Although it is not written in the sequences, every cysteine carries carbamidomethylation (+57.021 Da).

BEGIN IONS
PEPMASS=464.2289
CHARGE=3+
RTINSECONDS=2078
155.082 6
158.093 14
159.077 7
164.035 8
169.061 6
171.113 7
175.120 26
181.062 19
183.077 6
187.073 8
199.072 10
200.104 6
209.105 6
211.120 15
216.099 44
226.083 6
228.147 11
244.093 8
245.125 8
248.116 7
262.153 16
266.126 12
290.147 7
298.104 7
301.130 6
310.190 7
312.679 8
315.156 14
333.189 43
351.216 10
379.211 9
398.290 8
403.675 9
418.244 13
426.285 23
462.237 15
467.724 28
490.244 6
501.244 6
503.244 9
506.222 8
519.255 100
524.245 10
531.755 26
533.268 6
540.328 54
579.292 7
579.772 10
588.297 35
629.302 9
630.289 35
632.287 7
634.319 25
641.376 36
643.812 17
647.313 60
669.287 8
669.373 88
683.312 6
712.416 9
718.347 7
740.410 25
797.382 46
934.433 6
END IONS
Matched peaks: y3 (418.244), y4 (533.268), y5 (634.319), y6 (797.382), y7²⁺ (467.724), y8²⁺ (503.244), y9²⁺ (531.755), y10²⁺ (588.297), b2 (216.099), y10-H2O²⁺ (579.292), y11-NH3²⁺ (643.812), b2-NH3 (199.072), internal GAH (266.126), internal LGAH (379.211)
Proposed peptide: SQLGAHYTDRDK, 99%
Modifications: none
Elemental formula: C58H91N19O21
Calculated mass: 1389.6637 Da
Mass error: +0.8 ppm
Intensity explained: 26%
Bonds covered: 8 of 11
Species: Ruegeria pomeroyi
Measured neutral mass: 1389.665 Da
Stretches of unproven order: S1-Q2, R10-K12
Further peaks fit a co-eluting peptide: ARVVNEAQGEASR/3 at m/z 462.91, with y1 (175.120), b2 (228.147), y2 (262.153), y3 (333.189), b4 (426.285), y4 (462.237), y5 (519.255), b5 (540.328), y6 (647.313), b6 (669.373), y7 (718.347), b7 (740.410)

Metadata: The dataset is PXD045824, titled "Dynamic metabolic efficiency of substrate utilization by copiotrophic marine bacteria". Species listed for the study: Alteromonas macleodii and Ruegeria pomeroyi DSS-3. Recorded for this sample: strain: DSS-3; material: cells; medium: acetate. Protease for the digest: trypsin. Acquisition instrument: Orbitrap Fusion.